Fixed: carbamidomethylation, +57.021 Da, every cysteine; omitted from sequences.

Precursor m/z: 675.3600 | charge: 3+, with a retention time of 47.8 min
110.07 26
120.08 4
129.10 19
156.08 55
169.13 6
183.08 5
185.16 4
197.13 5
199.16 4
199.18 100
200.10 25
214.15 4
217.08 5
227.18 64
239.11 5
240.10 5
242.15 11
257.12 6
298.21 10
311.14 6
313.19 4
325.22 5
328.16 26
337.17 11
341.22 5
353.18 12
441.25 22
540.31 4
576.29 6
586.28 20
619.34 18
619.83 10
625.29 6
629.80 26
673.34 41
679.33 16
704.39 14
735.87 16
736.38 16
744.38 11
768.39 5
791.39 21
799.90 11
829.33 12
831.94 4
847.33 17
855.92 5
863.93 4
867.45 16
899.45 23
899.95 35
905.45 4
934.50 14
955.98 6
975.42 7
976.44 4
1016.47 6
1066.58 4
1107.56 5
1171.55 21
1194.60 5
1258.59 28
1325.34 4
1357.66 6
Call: LLAQQLVSPVKWEQTM(ox)H, probability 95%
Mass error: +1.0 ppm | Protein match: Malonyl-CoA-acyl carrier protein transacylase, mitochondrial (MCAT, Q8IVS2) | Taxon: Homo sapiens | Neutral mass: 2023.058 Da | Residues whose order the peaks leave open: P9-M16
Annotated peaks: imm H at 110.07, y1 at 156.08, int(PV-CO) at 169.13, int(PV) at 197.13, a2 at 199.18, int(AQ) at 200.10, int(QL-CO) at 214.15, b2 at 227.18, y2-CH4SO at 239.11, int(QL) at 242.15, int(QQ) at 257.12, b3 at 298.21, int(LAQ) at 313.19, int(PVK) at 325.22, int(AQQ) at 328.16, int(QLV) at 341.22, int(LAQQ) at 441.25, y14(3+) at 576.29, y9(2+) at 586.28, y10(2+) at 629.80, y11(2+) at 679.33, y12(2+) at 735.87, y12(2+)+i at 736.38, y13-NH3(2+) at 791.39, y13(2+) at 799.90, y6-H2O at 829.33, y14(2+) at 863.93, y15-CH4SO(2+) at 867.45, y15(2+) at 899.45, y15(2+)+i at 899.95, y16(2+) at 955.98, y9-CH4SO at 1107.56, y9 at 1171.55, y10-CH4SO at 1194.60, y10 at 1258.59, y11 at 1357.66

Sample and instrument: The biological material was derived from Homo sapiens. Tandem mass spectra were obtained by HCD.